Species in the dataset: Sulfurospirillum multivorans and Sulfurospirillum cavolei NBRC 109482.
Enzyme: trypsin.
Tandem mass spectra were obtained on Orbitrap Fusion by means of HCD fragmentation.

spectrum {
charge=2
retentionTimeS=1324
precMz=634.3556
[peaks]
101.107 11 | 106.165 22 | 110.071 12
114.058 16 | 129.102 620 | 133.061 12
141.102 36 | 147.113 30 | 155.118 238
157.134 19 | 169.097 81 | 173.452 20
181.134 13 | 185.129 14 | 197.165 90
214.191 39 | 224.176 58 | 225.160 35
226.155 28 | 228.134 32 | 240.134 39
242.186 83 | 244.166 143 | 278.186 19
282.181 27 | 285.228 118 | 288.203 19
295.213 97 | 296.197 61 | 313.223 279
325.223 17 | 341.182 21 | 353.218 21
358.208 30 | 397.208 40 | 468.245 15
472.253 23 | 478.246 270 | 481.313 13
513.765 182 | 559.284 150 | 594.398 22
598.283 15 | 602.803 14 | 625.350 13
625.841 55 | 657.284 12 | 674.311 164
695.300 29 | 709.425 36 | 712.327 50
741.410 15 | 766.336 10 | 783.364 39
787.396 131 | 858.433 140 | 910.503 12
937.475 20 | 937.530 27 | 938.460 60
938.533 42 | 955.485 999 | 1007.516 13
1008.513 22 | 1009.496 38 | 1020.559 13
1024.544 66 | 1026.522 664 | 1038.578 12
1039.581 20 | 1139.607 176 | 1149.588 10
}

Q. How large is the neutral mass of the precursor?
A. Neutral mass = 2 × (m/z − 1.00728) = 1266.697 Da.

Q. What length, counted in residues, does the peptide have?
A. Peptide length = 12 residues.

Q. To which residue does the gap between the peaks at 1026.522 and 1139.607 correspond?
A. Taking the difference yields 113.085, in agreement with leucine or isoleucine (L/I), residue mass 113.084.

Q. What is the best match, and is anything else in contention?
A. KIAPAIDSNNPK [almost certain, 99%]

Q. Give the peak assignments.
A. 147.113 [y(1)], 244.166 [y(2)], 358.208 [y(3)], 472.253 [y(4)], 559.284 [y(5)], 674.311 [y(6)], 787.396 [y(7)], 858.433 [y(8)], 955.485 [y(9)], 478.246 [y(9)^2], 1026.522 [y(10)], 513.765 [y(10)^2], 1139.607 [y(11)], 242.186 [b(2)], 313.223 [b(3)], 481.313 [b(5)], 594.398 [b(6)], 709.425 [b(7)], 910.503 [b(9)], 1024.544 [b(10)], 129.102 [y(1)-H2O], 226.155 [y(2)-H2O], 341.182 [y(3)-NH3], 657.284 [y(6)-NH3], 937.475 [y(9)-H2O], 938.460 [y(9)-NH3], 1008.513 [y(10)-H2O], 1009.496 [y(10)-NH3], 224.176 [b(2)-H2O], 225.160 [b(2)-NH3], 295.213 [b(3)-H2O], 296.197 [b(3)-NH3], 1007.516 [b(10)-NH3], 101.107 [a(1)], 214.191 [a(2)], 285.228 [a(3)], 625.350 [prec-H2O^2], 625.841 [prec-NH3^2], 141.102 [int. AP-CO], 157.134 [int. IA-CO], 169.097 [int. AP], 185.129 [int. IA], 240.134 [int. APA], 282.181 [int. IAP], 353.218 [int. IAPA], 397.208 [int. PAID], 598.283 [int. PAIDSN]

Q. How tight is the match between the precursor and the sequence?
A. By calculation the m/z is 634.3539, which means an error of +2.7 ppm.

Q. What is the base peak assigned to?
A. m/z 955.485 is assigned as y(9), that is, the last 9 residues (PAIDSNNPK), charge 1+.